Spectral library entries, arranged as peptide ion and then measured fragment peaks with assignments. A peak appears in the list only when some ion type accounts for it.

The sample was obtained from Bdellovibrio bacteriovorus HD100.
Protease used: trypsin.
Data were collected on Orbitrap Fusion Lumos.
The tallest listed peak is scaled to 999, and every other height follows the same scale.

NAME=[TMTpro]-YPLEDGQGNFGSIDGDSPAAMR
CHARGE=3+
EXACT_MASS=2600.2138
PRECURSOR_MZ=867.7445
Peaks
120.080 86 "F immonium"
175.118 72 "y1"
301.113 47 "DGQ internal"
305.214 48 "whole tag"
306.159 59 "y2"
377.195 67 "y3"
440.282 126 "a1"
455.212 80 "PLED internal"
468.277 999 "b1"
528.258 42 "y5-NH3"
545.285 196 "y5"
565.329 42 "b2"
632.317 541 "y6"
650.419 69 "a3"
678.414 417 "b3"
747.344 52 "y7"
804.365 395 "y8"
807.456 316 "b4"
919.391 503 "y9"
922.482 184 "b5"
979.504 112 "b6"
1032.475 153 "y10"
1107.561 95 "b7"
1119.506 135 "y11"
1158.520 49 "y12-H2O"
1164.587 41 "b8"
1176.529 356 "y12"
1278.623 57 "b9"
1323.597 96 "y13"
1494.662 42 "y15"
ID confidence: confident

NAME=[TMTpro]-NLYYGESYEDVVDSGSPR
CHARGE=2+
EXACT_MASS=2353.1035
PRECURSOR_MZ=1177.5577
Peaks
255.145 96 "y2-NH3"
272.171 65 "y2"
305.213 48 "whole tag"
391.262 69 "a1"
419.258 366 "b1"
485.246 54 "y5-H2O"
503.256 999 "y5"
504.346 62 "a2"
532.341 212 "b2"
667.405 101 "a3"
695.404 324 "b3"
816.421 394 "y8"
830.473 56 "a4"
858.466 133 "b4"
931.445 68 "y9"
1044.528 89 "b6"
1113.539 83 "b7-H2O"
1168.537 90 "p-H2O(2+)"
1169.043 169 "p-NH3(2+)"
1223.545 58 "y11"
1310.589 136 "y12"
1496.643 226 "y14"
1538.695 129 "b10"
1659.704 188 "y15"
1822.764 118 "y16"
1851.846 79 "b13"
1935.851 109 "y17"
ID confidence: confident